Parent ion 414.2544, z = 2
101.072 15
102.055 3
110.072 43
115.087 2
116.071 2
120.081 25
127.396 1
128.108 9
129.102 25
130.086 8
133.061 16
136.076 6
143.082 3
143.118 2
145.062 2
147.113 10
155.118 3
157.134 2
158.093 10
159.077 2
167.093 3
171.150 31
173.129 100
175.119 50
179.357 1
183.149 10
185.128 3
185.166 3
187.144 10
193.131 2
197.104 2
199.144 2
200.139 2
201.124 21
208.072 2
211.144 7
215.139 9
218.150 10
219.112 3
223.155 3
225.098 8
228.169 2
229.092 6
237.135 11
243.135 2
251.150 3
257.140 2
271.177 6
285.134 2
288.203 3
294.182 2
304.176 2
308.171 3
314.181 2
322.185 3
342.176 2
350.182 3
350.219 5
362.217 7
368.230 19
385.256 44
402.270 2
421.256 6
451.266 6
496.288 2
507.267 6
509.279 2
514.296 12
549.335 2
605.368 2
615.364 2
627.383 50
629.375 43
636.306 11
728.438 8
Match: TVLEPIR
Reliability: confident, 99%
Formula: C37H66N10O11
Calculated monoisotopic mass: 826.4913 Da
Backbone bonds with an ion: 5 of 6
Protein: Pyridine nucleotide-disulfide oxidoreductase (ndi-1, Q7RXQ5)
Neutral mass: 826.494 Da
Matched peaks: 175.119 (y1+); 288.203 (y2+); 385.256 (y3+); 514.296 (y4+); 627.383 (y5+); 201.124 (b2+); 158.093 (y1-NH3+); 271.177 (y2-NH3+); 368.230 (y3-NH3+); 496.288 (y4-H2O+); 173.129 (a2+); 183.149 (int PI-CO); 211.144 (int PI); 215.139 (int LE-CO); 243.135 (int LE); 102.055 (immonium E)

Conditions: The sample was obtained from Neurospora crassa. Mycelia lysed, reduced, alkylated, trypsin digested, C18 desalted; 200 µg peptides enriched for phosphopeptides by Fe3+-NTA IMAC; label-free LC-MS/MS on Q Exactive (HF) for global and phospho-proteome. Sample conditions: strain: FGSC 2489; genotype: wild type; medium: Vogel's salts, pre-grown on 2% sucrose; treatment: D-galacturonic acid + L-rhamnose; dose: 1 mM each; time: 2 minute. Peptides were generated by digestion with trypsin.